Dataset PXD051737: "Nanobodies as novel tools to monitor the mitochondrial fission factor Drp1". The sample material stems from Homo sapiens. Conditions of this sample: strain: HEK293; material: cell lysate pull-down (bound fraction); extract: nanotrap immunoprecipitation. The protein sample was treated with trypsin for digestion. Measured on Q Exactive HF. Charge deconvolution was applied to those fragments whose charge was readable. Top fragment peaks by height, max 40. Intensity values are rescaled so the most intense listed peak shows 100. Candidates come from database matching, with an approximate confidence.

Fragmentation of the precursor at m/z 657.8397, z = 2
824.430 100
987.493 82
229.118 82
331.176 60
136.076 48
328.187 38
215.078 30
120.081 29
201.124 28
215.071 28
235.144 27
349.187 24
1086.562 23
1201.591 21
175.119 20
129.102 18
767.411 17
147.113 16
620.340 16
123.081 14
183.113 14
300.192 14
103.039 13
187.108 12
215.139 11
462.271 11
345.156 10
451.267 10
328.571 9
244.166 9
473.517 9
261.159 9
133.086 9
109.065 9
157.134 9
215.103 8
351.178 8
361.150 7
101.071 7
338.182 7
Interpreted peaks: [(147.113, "y1"), (349.187, "y2"), (462.271, "y3"), (620.340, "y5"), (767.411, "y6"), (824.430, "y7"), (987.493, "y8"), (1086.562, "y9"), (1201.591, "y10"), (229.118, "b2"), (328.187, "b3"), (129.102, "y1-H2O"), (331.176, "y2-H2O"), (201.124, "a2"), (300.192, "a3"), (187.108, "internal DV-CO"), (215.103, "internal DV"), (120.081, "immonium F"), (136.076, "immonium Y")]
Peptide matches: {"IDVYGFSALW(+15.99)K": "high"}
Elemental formula: C64H91N13O17
Theoretical neutral mass: 1313.6656 Da
Precursor error: -0.6 ppm
Explained intensity: 71%
From protein: Peflin (PEF1, Q9UBV8)
Location: 171-181
Protein's organism: Homo sapiens
Measured neutral mass: 1313.665 Da